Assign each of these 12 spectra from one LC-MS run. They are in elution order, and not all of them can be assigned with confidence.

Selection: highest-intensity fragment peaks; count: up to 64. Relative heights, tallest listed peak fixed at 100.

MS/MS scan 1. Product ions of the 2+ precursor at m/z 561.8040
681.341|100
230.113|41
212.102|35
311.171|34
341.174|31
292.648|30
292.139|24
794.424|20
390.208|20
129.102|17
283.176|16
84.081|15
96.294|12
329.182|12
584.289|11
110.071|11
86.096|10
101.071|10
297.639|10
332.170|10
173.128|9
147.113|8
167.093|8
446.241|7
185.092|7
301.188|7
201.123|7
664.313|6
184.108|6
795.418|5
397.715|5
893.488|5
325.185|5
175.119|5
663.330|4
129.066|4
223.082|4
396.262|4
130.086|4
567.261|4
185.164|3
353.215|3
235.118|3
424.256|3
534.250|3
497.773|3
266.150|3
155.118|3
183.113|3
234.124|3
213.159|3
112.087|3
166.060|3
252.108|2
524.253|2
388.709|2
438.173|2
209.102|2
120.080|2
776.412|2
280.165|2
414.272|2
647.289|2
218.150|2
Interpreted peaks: -
Top candidate: no peptide assigned

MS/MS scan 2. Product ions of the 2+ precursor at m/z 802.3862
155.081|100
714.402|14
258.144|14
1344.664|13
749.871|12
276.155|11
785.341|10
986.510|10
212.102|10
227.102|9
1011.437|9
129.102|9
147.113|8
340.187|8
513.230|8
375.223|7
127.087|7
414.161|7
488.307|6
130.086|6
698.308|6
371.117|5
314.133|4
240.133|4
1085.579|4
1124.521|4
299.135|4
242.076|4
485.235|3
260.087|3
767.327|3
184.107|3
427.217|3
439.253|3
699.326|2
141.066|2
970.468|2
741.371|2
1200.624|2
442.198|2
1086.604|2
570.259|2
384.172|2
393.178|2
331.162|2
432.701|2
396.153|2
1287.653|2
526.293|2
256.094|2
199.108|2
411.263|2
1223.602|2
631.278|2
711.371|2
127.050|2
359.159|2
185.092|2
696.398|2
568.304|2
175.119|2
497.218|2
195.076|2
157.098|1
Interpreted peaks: -
Top candidate: unknown

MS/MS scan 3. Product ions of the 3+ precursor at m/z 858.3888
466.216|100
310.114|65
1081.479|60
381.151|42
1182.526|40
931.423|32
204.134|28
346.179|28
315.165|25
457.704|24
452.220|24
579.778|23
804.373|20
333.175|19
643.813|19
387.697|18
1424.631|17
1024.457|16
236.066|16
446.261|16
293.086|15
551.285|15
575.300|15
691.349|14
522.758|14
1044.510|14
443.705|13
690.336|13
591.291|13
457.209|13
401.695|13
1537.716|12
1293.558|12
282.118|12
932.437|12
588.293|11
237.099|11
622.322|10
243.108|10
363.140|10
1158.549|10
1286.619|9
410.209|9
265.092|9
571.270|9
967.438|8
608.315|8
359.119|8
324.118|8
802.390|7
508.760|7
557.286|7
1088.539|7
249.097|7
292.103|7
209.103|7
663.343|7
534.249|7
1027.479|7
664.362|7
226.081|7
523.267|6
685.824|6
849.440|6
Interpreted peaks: -
Top candidate: none found

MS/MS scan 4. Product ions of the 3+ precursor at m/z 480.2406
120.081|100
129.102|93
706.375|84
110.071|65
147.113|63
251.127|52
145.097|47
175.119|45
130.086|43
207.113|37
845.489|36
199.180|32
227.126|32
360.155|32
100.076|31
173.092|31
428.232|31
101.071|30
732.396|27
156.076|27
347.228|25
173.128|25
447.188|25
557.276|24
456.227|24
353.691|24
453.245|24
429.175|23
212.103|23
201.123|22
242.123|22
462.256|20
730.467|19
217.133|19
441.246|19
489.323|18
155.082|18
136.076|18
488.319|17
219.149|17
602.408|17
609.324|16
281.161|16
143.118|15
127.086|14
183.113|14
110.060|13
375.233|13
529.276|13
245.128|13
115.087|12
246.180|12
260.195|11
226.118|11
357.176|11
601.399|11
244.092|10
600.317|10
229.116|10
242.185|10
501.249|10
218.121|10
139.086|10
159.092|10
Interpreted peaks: -
Top candidate: no reliable match

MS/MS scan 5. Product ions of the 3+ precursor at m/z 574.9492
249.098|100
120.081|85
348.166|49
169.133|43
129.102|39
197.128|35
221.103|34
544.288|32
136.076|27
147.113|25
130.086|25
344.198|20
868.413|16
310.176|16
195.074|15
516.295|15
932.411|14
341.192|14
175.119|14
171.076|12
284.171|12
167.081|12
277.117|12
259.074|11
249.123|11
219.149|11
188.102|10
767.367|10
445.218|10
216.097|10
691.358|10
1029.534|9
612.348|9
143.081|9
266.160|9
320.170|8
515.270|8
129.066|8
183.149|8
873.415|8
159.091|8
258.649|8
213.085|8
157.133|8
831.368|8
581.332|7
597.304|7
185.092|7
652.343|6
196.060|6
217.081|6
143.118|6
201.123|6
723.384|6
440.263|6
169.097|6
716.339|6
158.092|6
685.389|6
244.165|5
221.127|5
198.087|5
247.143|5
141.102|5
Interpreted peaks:
- imm. F, 120.081
- y1-H2O, 129.102
- y1-NH3, 130.086
- imm. Y, 136.076
- y1, 147.113
- a2, 188.102
- b2-H2O, 198.087
- b2, 216.097
- y2, 310.176
- y9++, 515.270
- y5, 581.332
- y9, 1029.534
Top candidate: NTFETTPDHVLSAYK - 0.90
Intensity explained: 27% | Protein's organism: Escherichia coli

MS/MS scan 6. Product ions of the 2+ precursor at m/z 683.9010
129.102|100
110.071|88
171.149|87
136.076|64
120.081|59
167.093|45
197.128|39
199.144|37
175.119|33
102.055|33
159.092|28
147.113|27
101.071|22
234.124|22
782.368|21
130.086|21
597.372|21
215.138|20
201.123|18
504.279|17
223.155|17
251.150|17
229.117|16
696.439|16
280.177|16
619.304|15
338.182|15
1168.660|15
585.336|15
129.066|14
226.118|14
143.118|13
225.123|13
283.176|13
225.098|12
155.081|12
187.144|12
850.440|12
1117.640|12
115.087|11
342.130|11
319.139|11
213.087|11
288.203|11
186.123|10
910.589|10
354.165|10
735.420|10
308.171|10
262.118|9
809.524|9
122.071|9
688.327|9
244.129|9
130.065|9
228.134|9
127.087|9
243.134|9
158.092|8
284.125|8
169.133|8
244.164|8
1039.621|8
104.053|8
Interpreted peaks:
- imm. E, 102.055
- imm. H, 110.071
- y1-H2O, 129.102
- y1-NH3, 130.086
- y1, 147.113
- a2, 171.149
- b2, 199.144
- int(SHL), 338.182
- y5, 597.372
- y6, 696.439
- y7, 809.524
- y9, 1039.621
- y10, 1168.660
Top candidate: VVEETLVSHLLK - 0.99
Intensity explained: 36% | Protein's organism: Escherichia coli

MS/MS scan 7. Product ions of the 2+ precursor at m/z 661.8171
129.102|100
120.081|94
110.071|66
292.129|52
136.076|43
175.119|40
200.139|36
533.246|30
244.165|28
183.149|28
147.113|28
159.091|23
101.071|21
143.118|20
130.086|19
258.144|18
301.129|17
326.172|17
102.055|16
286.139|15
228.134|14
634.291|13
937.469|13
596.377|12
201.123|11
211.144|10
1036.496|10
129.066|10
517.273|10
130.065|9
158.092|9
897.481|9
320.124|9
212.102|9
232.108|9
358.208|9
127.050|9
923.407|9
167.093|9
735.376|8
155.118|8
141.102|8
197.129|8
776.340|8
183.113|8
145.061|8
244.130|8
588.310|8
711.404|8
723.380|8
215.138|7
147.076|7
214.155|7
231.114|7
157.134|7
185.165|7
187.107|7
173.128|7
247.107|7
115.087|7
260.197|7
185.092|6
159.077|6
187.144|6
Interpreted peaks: -
Top candidate: none found

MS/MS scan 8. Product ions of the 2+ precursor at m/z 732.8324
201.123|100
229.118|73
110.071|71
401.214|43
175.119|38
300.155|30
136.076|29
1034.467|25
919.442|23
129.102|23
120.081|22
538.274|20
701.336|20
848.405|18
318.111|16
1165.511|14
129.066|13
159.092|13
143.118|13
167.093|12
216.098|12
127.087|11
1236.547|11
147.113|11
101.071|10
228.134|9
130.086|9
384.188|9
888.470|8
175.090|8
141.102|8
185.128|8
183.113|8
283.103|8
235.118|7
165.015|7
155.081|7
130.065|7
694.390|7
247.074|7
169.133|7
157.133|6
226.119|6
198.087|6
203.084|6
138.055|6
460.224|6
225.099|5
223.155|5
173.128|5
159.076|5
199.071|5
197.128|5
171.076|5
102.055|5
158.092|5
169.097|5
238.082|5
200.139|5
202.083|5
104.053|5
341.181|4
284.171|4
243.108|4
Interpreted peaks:
- imm. E, 102.055
- imm. M, 104.053
- imm. H, 110.071
- imm. F, 120.081
- imm. Y, 136.076
- int(LA-CO), 157.133
- y1-NH3, 158.092
- int(AM-CO), 175.090
- y1, 175.119
- int(LA), 185.128
- a2, 201.123
- int(AM), 203.084
- b2, 229.118
- int(HP), 235.118
- int(MD), 247.074
- b3, 300.155
- int(AMD), 318.111
- y3-NH3, 384.188
- y3, 401.214
- y7++, 460.224
- y4, 538.274
- y5, 701.336
- y6, 848.405
- y7, 919.442
- y8, 1034.467
- y9, 1165.511
- y10, 1236.547
Top candidate: DLAMDAFYHPER - 0.99
Intensity explained: 68% | Protein's organism: Escherichia coli

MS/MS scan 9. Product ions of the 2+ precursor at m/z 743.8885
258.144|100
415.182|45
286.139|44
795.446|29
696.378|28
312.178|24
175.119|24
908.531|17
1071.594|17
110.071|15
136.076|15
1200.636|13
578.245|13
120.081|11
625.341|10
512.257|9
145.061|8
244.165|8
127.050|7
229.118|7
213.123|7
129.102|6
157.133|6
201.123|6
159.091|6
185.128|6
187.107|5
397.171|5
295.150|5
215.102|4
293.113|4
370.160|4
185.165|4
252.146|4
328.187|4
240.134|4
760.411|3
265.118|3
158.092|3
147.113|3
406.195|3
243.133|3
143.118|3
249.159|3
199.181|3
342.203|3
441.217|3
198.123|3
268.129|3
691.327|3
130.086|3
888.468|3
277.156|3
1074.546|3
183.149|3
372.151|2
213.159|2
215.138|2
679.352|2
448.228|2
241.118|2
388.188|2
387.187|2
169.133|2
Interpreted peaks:
- a2, 157.133
- y1-NH3, 158.092
- imm. W, 159.091
- y1, 175.119
- b2, 185.128
- y3, 448.228
- y6, 760.411
- y7, 888.468
- y8, 1074.546
Top candidate: ALLDWQQAISWR - 0.45

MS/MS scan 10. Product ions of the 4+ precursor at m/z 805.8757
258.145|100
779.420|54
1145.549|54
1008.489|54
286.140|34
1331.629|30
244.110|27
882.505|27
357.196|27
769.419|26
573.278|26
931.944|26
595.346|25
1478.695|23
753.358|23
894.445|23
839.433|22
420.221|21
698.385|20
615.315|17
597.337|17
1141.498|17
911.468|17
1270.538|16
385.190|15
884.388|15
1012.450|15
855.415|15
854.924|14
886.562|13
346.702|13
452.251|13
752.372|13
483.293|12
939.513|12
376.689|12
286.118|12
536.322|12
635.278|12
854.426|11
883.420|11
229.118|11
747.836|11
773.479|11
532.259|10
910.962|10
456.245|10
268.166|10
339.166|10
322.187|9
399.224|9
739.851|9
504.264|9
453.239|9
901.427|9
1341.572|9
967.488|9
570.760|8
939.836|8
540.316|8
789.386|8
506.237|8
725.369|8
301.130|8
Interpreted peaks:
- int(LD), 229.118
- int(GW), 244.110
- int(YH), 301.130
- y2, 322.187
- b3-H2O, 339.166
- b6-H2O++, 376.689
- int(PGMV), 385.190
- b4-H2O, 452.251
- b4-NH3, 453.239
- b8-H2O++, 506.237
- int(PGMVF), 532.259
- y4, 536.322
- b9-H2O++, 570.760
- y9++, 573.278
- b5-H2O, 615.315
- b10-H2O++, 635.278
- y11++, 739.851
- b13-H2O++, 747.836
- b6-H2O, 752.372
- b6-NH3, 753.358
- y6, 779.420
- y12++, 789.386
- y14++, 883.420
- y7, 894.445
- b7, 901.427
- y15++, 931.944
- y8, 1008.489
- b8-NH3, 1012.450
- b9-NH3, 1141.498
- y9, 1145.549
- b10-NH3, 1270.538
- y10, 1331.629
- b11-NH3, 1341.572
- y11, 1478.695
Top candidate: QLDLYHMQEEAPGMVFWHNDGWTIFR - 0.90
Intensity explained: 53% | Protein's organism: Escherichia coli

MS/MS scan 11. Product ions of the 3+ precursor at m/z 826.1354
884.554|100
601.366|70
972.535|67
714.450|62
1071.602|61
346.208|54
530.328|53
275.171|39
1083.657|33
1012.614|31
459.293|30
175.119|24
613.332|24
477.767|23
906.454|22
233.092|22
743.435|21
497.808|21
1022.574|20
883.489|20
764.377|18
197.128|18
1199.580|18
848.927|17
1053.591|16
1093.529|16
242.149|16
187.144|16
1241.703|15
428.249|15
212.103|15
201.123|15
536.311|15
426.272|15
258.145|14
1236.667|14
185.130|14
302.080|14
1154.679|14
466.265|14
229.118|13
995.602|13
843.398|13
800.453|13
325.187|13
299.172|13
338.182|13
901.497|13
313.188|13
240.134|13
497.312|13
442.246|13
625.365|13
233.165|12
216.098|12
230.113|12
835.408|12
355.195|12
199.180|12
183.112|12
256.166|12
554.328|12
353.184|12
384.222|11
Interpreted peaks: -
Top candidate: no peptide assigned

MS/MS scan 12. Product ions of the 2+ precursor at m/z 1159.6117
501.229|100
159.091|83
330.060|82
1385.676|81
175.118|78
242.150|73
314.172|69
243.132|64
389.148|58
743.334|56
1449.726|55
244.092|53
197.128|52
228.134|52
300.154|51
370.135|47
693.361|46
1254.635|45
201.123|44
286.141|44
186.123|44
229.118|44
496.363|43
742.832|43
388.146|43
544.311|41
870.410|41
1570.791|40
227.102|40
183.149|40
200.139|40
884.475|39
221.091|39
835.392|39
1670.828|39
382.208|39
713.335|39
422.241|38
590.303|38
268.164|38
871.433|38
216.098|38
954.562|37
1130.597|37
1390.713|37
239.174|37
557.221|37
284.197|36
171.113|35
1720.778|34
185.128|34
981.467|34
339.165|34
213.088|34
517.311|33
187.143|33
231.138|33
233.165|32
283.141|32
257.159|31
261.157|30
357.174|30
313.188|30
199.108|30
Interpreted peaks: -
Top candidate: unknown

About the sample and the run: This one is from Escherichia coli. The digest was prepared with trypsin. Recorded with HCD fragmentation (instrument: Q Exactive).